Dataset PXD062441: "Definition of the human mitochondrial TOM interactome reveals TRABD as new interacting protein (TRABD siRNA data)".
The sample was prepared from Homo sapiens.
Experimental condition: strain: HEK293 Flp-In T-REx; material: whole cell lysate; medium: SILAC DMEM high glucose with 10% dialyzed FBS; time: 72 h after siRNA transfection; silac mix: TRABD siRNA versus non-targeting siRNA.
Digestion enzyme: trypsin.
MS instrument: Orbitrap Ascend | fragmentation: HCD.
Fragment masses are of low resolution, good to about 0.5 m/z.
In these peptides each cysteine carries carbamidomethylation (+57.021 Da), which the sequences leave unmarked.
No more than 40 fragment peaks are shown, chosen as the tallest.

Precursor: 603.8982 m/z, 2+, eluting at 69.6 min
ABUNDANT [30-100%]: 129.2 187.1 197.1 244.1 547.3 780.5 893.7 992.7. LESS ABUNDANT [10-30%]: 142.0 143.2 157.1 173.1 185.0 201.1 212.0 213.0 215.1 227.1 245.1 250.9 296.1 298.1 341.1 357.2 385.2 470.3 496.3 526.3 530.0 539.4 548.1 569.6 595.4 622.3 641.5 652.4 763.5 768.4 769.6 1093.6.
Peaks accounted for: 893.7 y8 | 547.3 y10^2 | 992.7 y9 | 780.5 y7 | 197.1 b2-H2O | 187.1 a2 | 1093.6 y10 | 652.4 y6 | 296.1 b3-H2O | 539.4 y5 | 215.1 b2 | 763.5 y7-NH3
Suggested sequence: ITVLQLSALLK[+8.0142], 0.99
Molecular formula: C50[13C]6H103N11[15N]2O15; Theoretical neutral mass: 1205.7839 Da; Mass error: -1.7 ppm; Matched intensity: 47%; Backbone bonds with an ion: 6 of 10; Protein: E3 ubiquitin-protein ligase UBR4 (UBR4, Q5T4S7); Location: 1921-1931; Protein's organism: Homo sapiens; Observed mass: 1205.782 Da